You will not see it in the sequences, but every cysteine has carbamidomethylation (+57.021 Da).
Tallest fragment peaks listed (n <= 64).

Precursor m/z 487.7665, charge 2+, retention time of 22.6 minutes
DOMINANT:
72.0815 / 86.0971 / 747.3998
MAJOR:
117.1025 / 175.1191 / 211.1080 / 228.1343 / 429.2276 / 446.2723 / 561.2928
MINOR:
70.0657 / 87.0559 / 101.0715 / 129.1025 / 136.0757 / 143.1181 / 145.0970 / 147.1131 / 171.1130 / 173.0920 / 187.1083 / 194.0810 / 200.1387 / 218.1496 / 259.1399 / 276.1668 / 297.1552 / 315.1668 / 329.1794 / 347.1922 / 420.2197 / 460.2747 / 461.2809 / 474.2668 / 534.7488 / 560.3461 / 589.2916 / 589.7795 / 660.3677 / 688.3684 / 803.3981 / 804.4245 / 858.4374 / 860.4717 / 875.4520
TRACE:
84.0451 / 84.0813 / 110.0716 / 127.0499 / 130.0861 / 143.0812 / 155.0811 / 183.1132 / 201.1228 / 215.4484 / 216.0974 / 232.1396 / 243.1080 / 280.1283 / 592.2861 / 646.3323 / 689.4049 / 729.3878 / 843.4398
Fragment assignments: 72.0815 = imm. V; 84.0451 = imm. Q-NH3; 86.0971 = imm. L/I; 101.0715 = imm. Q; 143.1181 = GI-CO internal; 171.1130 = GI internal; 175.1191 = y(1); 187.1083 = SV internal; 200.1387 = a(2); 211.1080 = b(2)-NH3; 216.0974 = QS internal; 228.1343 = b(2); 259.1399 = y(2)-NH3; 276.1668 = y(2); 297.1552 = b(3)-H2O; 315.1668 = b(3); 429.2276 = y(8)-H2O 2+; 446.2723 = y(4); 660.3677 = y(6); 729.3878 = y(7)-H2O; 747.3998 = y(7); 858.4374 = y(8)-NH3; 875.4520 = y(8)
Candidates:
  VQSVDGITR	very strong
Modified residues: none; Calculated mass: 973.5193 Da; Precursor mass error: -0.8 ppm; Matched intensity: 67%; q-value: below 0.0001

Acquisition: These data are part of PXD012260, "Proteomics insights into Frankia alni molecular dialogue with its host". The sample under study is from Frankia alni ACN14a. Recorded for this sample: strain: ACN14a. Digestion was done with trypsin. The instrument used was Q Exactive.